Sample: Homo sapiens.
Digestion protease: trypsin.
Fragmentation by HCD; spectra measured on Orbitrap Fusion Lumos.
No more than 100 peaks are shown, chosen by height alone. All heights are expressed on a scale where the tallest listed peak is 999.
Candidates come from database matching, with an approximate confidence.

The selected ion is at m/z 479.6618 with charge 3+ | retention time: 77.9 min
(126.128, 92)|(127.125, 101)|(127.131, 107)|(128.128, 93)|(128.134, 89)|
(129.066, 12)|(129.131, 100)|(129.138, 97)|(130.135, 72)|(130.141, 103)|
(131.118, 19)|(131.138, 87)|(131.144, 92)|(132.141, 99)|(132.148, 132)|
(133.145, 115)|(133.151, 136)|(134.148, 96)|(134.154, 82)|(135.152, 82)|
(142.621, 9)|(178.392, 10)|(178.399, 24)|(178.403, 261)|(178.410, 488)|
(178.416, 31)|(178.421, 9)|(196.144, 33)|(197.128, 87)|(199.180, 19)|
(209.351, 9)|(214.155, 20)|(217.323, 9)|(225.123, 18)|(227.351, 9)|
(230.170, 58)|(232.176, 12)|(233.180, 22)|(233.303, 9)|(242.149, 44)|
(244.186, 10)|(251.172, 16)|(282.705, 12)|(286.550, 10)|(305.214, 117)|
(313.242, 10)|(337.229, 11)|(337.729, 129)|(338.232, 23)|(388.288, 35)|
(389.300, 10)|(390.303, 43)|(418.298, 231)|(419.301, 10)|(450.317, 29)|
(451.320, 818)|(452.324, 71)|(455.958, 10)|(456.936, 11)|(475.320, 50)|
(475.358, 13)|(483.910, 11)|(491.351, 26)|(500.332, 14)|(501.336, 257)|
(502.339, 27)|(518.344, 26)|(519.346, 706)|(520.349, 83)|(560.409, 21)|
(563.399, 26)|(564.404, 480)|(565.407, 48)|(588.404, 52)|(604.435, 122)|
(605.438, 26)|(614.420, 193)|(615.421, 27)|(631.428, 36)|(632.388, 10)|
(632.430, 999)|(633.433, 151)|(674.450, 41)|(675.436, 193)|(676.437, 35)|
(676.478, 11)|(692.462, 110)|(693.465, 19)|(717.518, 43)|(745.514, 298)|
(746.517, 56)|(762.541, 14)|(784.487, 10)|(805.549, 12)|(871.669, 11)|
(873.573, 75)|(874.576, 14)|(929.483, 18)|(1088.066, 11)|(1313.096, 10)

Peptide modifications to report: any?
Yes. Reportable: a TMTpro tag on the N-terminus and a TMTpro tag on K7.

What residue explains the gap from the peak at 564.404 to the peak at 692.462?
The distance between the peaks is 128.058, which fits the residue mass of glutamine (Q), 128.059.

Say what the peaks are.
y1 at 451.320, y2 at 564.404, y2^2 at 282.705, y3 at 692.462, y4 at 805.549, b1 at 418.298, b2 at 519.346, b3 at 632.430, b4 at 745.514, b5 at 873.573, y3-H2O at 674.450, y3-NH3 at 675.436, b2-H2O at 501.336, b3-H2O at 614.420, a1 at 390.303, a2 at 491.351, a3 at 604.435, a4 at 717.518, LQ-CO internal at 214.155, LQ internal at 242.149, whole tag at 305.214, reporter ion at 126.128, reporter ion at 127.125, reporter ion at 127.131, reporter ion at 128.128, reporter ion at 128.134, reporter ion at 129.131, reporter ion at 129.138, reporter ion at 130.135, reporter ion at 130.141, reporter ion at 131.138, reporter ion at 131.144, reporter ion at 132.141, reporter ion at 132.148, reporter ion at 133.145, reporter ion at 133.151, reporter ion at 134.148, reporter ion at 134.154, reporter ion at 135.152, b1 isotope at 419.301, y1 isotope at 452.324, b2-H2O isotope at 502.339, b2 isotope at 520.349, y2 isotope at 565.407, a3 isotope at 605.438, b3-H2O isotope at 615.421, b3 isotope at 633.433, y3-NH3 isotope at 676.437, y3 isotope at 693.465, b4 isotope at 746.517, b5 isotope at 874.576

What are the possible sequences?
#1 (tmtpro)-LTLLQLK(tmtpro) [very high]

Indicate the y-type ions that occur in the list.
y1, y2, y3 and y4.

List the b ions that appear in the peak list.
b1, b2, b3, b4 and b5.

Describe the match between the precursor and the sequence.
A theoretical m/z of 479.6614 puts the error at +0.9 ppm.